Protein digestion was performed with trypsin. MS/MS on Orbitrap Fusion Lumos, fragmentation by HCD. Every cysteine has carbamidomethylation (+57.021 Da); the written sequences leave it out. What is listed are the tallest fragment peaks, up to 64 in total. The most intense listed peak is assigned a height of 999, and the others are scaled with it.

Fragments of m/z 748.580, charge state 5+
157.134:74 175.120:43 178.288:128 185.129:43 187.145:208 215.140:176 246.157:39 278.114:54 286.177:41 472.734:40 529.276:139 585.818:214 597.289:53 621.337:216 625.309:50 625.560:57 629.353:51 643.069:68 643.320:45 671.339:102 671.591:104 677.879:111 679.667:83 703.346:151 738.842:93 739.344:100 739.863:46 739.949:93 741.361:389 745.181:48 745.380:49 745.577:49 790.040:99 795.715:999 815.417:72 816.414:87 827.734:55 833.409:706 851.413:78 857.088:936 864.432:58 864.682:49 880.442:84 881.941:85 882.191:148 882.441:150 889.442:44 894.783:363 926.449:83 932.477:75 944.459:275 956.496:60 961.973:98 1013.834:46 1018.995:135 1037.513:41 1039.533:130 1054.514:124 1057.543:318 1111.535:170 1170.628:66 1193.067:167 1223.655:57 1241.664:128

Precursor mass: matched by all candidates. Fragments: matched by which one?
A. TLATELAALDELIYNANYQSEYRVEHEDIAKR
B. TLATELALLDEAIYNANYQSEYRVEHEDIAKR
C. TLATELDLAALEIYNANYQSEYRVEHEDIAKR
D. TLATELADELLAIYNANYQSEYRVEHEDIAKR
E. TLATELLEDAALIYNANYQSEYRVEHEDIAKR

Candidate D. Matched b and y ions: 19 for A, 21 for B, 18 for C, 26 for D and 20 for E.

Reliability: secure
Interpreted peaks: y1 175.120; y13++ 816.414; y14++ 880.442; y15++ 961.973; y16++ 1018.995; y16+++ 679.667; y17++ 1054.514; y17+++ 703.346; y18++ 1111.535; y18+++ 741.361; y19++ 1193.067; y19+++ 795.715; y20+++ 833.409; y21+++ 857.088; y22+++ 894.783; y23+++ 932.477; y25+++ 1013.834; y26+++ 1037.513; b2 215.140; b3 286.177; b6 629.353; b8 815.417; b9 944.459; b10 1057.543; b11 1170.628; b12 1241.664; b9-H2O 926.449; b10-H2O 1039.533; b12-H2O 1223.655; a2 187.145; p-NH3^5 745.181; internal-LA-CO 157.134; internal-LA 185.129; internal-YN 278.114; p-NH3^5 13C 745.380; p-NH3^5 13C2 745.577